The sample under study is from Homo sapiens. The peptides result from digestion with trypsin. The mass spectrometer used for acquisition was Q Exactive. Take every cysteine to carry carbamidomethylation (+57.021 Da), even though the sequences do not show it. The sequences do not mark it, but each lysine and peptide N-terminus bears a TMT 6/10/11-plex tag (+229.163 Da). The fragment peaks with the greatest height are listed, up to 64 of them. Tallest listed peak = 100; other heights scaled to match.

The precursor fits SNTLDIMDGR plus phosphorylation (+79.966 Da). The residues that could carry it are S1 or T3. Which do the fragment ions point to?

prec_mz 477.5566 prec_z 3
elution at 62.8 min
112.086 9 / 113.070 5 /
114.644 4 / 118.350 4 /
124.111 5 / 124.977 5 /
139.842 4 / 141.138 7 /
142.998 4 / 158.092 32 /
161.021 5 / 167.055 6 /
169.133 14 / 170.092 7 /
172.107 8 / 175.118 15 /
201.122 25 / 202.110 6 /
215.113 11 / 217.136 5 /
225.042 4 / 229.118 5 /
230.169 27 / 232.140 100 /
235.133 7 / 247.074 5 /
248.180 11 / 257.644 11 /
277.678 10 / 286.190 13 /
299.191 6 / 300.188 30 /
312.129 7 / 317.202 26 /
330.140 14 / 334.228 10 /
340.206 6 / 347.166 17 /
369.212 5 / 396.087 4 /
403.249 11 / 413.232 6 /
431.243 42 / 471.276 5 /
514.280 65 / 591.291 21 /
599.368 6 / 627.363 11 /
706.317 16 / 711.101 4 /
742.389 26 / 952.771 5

There is a fit between b(1) at 317.202 and b(2) at 431.243 and T3, and none between b(1) at 317.202 and b(2) at 431.243 and S1. Site: T3. Peptide: SNT(ph)LDIMDGR.

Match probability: 98%
Peak assignments: 112.086 = R-NH3 immonium, 158.092 = y(1)-NH3, 175.118 = y(1), 201.122 = internal LD-CO, 215.113 = y(2)-NH3, 229.118 = internal LD, 230.169 = whole tag, 232.140 = y(2), 247.074 = internal MD, 317.202 = b(1), 330.140 = y(3)-NH3, 347.166 = y(3), 403.249 = a(2), 413.232 = b(2)-H2O, 431.243 = b(2), 514.280 = b(3)-H3PO4, 591.291 = y(5), 627.363 = b(4)-H3PO4, 706.317 = y(6), 742.389 = b(5)-H3PO4